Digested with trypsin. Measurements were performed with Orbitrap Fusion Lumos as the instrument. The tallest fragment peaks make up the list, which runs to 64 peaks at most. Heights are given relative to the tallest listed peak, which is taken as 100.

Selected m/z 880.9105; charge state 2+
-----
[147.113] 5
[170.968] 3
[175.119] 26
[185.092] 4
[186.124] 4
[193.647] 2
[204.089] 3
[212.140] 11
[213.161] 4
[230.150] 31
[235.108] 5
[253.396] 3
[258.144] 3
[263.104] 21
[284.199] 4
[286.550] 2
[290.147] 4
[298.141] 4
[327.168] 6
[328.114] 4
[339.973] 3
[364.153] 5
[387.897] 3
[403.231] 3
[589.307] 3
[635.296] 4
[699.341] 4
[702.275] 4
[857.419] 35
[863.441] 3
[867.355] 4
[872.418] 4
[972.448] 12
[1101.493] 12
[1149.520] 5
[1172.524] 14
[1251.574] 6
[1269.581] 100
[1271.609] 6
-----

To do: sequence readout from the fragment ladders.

The precursor ion (m/z 880.9105, charge 2+) has a neutral mass of 1759.806 Da.

Beginning at water plus a proton (19.018), read the y ions from the C-terminus:
y1 175.119: +156.101 = R
y2 290.147: +115.028 = D
y3 403.231: +113.084 = L/I
y 857.419: +454.188 = a gap, left open
y 972.448: +115.029 = D
y 1101.493: +129.045 = E
y 1172.524: +71.031 = A
y 1269.581: +97.057 = P
Between the last y ion and the whole peptide (MH+): 491.23 = a gap, left open

With a proton (1.007) as the starting point, the b ladder from the N-terminus reads:
b2 263.104: +262.097 = a gap (could be D + F, or M + M, in either order)
b3 364.153: +101.049 = T
b5 589.307: +225.154 = a gap (could be K + P, in either order)

Given the precursor mass, the b ion at 364.153 and the y ion at 1269.581 break bonds that are 128.09 apart: K

These steps get as far as [gap 262.097]TKPAED[gap 454.188]LDR, leaving the gaps open. L = Leu or Ile.

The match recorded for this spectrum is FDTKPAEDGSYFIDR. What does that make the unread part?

The gap of 262.097 is FD, calculated 262.095.
The gap of 454.188 is GSYF, calculated 454.185.
Calculated mass 1759.805 Da; observed 1759.806 Da.

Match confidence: confident
Matched peaks: 175.119 y1, 212.140 internal TK-H2O, 230.150 internal TK, 235.108 a2, 263.104 b2, 290.147 y2, 298.141 internal PAE, 364.153 b3, 403.231 y3, 589.307 b5, 635.296 y11²⁺, 699.341 y12²⁺, 857.419 y7, 972.448 y8, 1101.493 y9, 1172.524 y10, 1251.574 y11-H2O, 1269.581 y11